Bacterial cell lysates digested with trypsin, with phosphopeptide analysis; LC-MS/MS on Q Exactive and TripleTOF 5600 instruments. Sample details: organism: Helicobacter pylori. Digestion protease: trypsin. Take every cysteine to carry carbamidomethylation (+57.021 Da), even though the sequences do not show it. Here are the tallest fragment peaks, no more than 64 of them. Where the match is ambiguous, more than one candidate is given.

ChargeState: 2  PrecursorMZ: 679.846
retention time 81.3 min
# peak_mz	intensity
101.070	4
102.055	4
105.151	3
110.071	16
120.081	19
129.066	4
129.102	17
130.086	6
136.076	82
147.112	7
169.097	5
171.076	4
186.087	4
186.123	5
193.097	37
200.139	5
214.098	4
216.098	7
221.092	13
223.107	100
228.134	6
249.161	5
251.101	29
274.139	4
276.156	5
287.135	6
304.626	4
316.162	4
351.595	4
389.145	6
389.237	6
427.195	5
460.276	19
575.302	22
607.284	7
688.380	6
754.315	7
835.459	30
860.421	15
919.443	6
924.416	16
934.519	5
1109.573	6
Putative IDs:
1. SYSSVFIN(deam)ALEK [0.99]
Modifications: deamidation on N8; Calculated monoisotopic mass: 1357.6765 Da; Backbone bonds with an ion: 9 of 11; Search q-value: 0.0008
Assigned peaks: {"102.055": "immonium E", "120.081": "immonium F", "129.102": "y1-H2O", "130.086": "y1-NH3", "136.076": "immonium Y", "147.112": "y1", "223.107": "a2", "251.101": "b2", "274.139": "int SSV", "276.156": "y2", "389.237": "y3", "460.276": "y4", "575.302": "y5", "688.380": "y6", "835.459": "y7", "934.519": "y8"}